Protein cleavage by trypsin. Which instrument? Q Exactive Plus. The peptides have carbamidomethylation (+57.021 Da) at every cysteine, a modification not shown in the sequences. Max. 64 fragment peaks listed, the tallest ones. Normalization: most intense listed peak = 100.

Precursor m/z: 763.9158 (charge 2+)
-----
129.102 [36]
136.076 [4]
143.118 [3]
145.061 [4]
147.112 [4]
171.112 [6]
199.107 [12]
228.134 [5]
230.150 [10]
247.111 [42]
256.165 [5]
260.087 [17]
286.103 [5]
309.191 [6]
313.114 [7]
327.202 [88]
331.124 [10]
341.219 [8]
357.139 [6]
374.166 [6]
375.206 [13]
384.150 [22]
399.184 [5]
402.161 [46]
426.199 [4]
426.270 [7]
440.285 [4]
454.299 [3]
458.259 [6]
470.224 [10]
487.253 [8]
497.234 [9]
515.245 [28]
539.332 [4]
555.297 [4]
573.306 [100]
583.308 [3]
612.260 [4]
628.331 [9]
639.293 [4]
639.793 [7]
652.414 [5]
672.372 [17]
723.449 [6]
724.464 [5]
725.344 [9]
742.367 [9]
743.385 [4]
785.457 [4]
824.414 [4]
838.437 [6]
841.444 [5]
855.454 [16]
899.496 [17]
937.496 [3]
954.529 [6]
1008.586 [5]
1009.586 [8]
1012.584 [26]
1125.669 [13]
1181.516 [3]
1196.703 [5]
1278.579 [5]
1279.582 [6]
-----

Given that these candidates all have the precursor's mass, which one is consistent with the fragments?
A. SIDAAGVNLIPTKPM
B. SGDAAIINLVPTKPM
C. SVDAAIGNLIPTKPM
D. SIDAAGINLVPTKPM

It is B, SGDAAIINLVPTKPM. b and y ions matched: 7 for A, 18 for B, 5 for C and 12 for D.

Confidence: 0.99
Annotated peaks: b2 at 145.061 | int PT-CO at 171.112 | int PT at 199.107 | int IN at 228.134 | int TK at 230.150 | y2 at 247.111 | int AAI at 256.165 | b3 at 260.087 | b4-H2O at 313.114 | int NLV at 327.202 | b4 at 331.124 | int IIN at 341.219 | a5 at 374.166 | y3 at 375.206 | b5-H2O at 384.150 | b5 at 402.161 | int VPTK at 426.270 | int INLV at 440.285 | int IINL at 454.299 | a6 at 487.253 | b6-H2O at 497.234 | b6 at 515.245 | y5-H2O at 555.297 | y5 at 573.306 | b7 at 628.331 | y6 at 672.372 | b8-NH3 at 725.344 | b8 at 742.367 | y7 at 785.457 | b9 at 855.454 | y8 at 899.496 | b10-NH3 at 937.496 | b10 at 954.529 | y9 at 1012.584 | y10 at 1125.669 | y11 at 1196.703